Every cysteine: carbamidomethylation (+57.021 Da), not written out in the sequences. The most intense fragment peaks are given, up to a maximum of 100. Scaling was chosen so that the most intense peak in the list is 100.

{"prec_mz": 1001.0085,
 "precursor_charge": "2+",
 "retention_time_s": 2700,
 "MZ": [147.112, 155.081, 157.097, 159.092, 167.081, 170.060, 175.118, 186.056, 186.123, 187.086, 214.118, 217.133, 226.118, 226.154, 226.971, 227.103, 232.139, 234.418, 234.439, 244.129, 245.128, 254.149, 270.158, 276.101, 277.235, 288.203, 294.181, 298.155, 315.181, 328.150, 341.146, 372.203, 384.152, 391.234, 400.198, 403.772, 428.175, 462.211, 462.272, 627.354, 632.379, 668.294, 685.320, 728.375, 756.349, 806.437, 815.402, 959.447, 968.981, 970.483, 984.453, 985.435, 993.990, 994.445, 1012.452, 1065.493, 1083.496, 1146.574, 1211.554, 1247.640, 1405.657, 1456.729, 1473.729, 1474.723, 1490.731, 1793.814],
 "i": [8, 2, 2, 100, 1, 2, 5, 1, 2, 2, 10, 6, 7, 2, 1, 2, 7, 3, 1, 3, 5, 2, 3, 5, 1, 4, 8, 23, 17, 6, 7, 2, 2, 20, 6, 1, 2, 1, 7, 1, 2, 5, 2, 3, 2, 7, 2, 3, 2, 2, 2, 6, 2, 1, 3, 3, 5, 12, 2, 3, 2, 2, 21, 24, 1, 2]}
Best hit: [+43.0058]-GIWKPETPQDSSGLAPFK
Est. probability: 99%
Mods: carbamylation on the N-terminus
Calculated mass: 2000.0003 Da
Intensity explained: 70%
Cleavages seen: 11 of 17
Peak labels:
y1: 147.112
y2: 294.181
y3: 391.234
y4: 462.272
y6: 632.379
y8: 806.437
y11: 1146.574
y12: 1247.640
y14: 1473.729
b2: 214.118
b3: 400.198
b12++: 685.320
a2: 186.123
a3: 372.203
int PF-CO: 217.133
int PQ: 226.118
int KP: 226.154
int PE: 227.103
int PF: 245.128
int WK: 315.181
int PET: 328.150
int PQD: 341.146
int PQDS: 428.175
imm(W): 159.092
y14 13C: 1474.723

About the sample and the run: Biological source: Homo sapiens. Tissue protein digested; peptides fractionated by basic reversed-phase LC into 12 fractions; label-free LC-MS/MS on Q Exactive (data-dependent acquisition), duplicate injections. Conditions of this sample: material: lung tissue; clinical group: lung squamous cell carcinoma tumor; method: label-free LC-MS/MS, Q Exactive, basic reversed-phase fractionation; fraction: bRPLC fraction 12. The proteins underwent trypsin digestion. Fragmented by HCD.